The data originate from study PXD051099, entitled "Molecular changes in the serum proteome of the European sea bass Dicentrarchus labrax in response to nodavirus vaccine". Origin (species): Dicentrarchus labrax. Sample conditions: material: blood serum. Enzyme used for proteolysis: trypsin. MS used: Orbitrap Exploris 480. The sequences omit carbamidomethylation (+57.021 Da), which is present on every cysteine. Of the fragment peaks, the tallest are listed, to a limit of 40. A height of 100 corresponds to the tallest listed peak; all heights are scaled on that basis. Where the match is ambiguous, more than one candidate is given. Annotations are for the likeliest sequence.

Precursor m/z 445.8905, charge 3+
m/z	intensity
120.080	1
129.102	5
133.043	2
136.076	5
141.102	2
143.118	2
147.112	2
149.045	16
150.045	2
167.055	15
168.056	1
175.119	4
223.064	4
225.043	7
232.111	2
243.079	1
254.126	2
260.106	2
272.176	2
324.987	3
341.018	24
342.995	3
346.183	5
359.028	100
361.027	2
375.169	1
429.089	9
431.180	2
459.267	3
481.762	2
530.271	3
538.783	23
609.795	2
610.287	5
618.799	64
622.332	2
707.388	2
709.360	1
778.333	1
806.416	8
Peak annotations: 175.119 (y1 +R) | 346.183 (y3 +NG) | 459.267 (y4 +L) | 622.332 (y5 +Y) | 709.360 (y6 +S) | 806.416 (y7 +P) | 481.762 (y8++ +R) | 538.783 (y9++ +N) | 618.799 (y10++ +C) | 260.106 (b2 +VC) | 530.271 (y9-NH3++) | 609.795 (y10-H2O++) | 232.111 (a2) | 431.180 (internal CNR) | 133.043 (immonium C(cam)) | 136.076 (immonium Y)
Candidates:
* VCNRPSYLNGR - very high, 99%
PTMs: only the fixed ones | Formula: C55H90N20O17S | Error: -1.3 ppm | Cleavages seen: 9 of 10 | Source protein: Plasminogen (plg, A0A8C4EPU0) | Location: 738-748 | Species: Dicentrarchus labrax